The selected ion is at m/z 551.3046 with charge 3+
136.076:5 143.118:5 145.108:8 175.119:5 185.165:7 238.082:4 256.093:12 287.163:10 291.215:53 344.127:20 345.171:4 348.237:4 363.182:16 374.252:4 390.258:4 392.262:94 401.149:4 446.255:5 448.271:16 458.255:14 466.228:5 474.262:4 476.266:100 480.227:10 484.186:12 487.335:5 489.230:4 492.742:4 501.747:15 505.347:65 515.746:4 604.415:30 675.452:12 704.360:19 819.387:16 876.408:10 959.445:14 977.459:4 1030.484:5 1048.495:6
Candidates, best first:
- (itraq4)-MSIPMDGTAVITK(itraq4), probability 0.99
PTMs: an iTRAQ 4-plex tag on the N-terminus and an iTRAQ 4-plex tag on K13
Formula: C66[13C]6H126N16[15N]2O21S2
Monoisotopic mass: 1650.8928 Da
Intensity explained: 81%
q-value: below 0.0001
Protein: Calicin (Ccin, Q8CDE2)
Taxon: Mus musculus
Measured neutral mass: 1650.892 Da
Order not fixed by the main ion series: M1-S2, P4-M5
Fragment assignments: tag ion at 145.108 | y1 at 291.215 | int. PMD at 344.127 | b2-H2O at 345.171 | b2 at 363.182 | y2-H2O at 374.252 | y2 at 392.262 | int. PMDG at 401.149 | a3 at 448.271 | b3-H2O at 458.255 | b3 at 476.266 | y3-H2O at 487.335 | y3 at 505.347 | y4 at 604.415 | y5 at 675.452 | b5 at 704.360 | b6 at 819.387 | b7 at 876.408 | b8-H2O at 959.445 | b8 at 977.459 | b9-H2O at 1030.484 | b9 at 1048.495

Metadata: The sample was prepared from Mus musculus. The sample: material: sperm; itraq mix: Cmtm4 knockout and wild type. Proteins were cut into peptides with trypsin. Tandem mass spectra were obtained on Q Exactive.